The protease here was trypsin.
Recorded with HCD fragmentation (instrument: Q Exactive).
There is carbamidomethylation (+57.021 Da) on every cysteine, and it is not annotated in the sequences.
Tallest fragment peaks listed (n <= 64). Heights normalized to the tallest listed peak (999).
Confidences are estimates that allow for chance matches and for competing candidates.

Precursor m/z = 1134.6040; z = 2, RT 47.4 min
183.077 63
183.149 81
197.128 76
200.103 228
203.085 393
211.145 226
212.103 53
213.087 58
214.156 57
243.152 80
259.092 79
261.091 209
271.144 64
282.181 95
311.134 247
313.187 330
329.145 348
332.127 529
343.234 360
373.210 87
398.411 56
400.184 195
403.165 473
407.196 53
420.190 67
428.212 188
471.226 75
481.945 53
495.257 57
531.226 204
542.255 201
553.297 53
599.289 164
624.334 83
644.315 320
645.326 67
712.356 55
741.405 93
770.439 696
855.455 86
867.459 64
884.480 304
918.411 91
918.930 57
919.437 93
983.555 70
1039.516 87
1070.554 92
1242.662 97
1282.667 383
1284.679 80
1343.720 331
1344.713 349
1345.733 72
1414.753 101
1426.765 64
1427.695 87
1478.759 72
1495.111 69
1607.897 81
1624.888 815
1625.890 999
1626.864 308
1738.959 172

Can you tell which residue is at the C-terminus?
Residue: lysine (K).

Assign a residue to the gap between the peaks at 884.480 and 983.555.
The spacing comes out at 99.075. That corresponds to valine (V), residue mass 99.068.

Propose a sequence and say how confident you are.
- AMEAQLPLATSTAVNPSKDPVK, very strong, 99%

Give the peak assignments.
183.149 is LP-CO internal, 197.128 is PV internal, 200.103 is AQ internal, 203.085 is b_2, 211.145 is LP internal, 212.103 is NP internal, 213.087 is DP internal, 261.091 is ME internal, 282.181 is PLA internal, 311.134 is EAQ-H2O internal, 313.187 is AQL internal, 329.145 is EAQ internal, 332.127 is b_3, 343.234 is y_3, 373.210 is LATS internal, 403.165 is b_4, 428.212 is PSKD internal, 531.226 is b_5, 624.334 is PSKDPV internal, 644.315 is b_6, 770.439 is y_7, 867.459 is y_8-NH3, 884.480 is y_8, 983.555 is y_9, 1242.662 is y_12, 1343.720 is y_13, 1344.713 is y_13 isotope, 1414.753 is y_14, 1624.888 is y_16, 1625.890 is y_16 isotope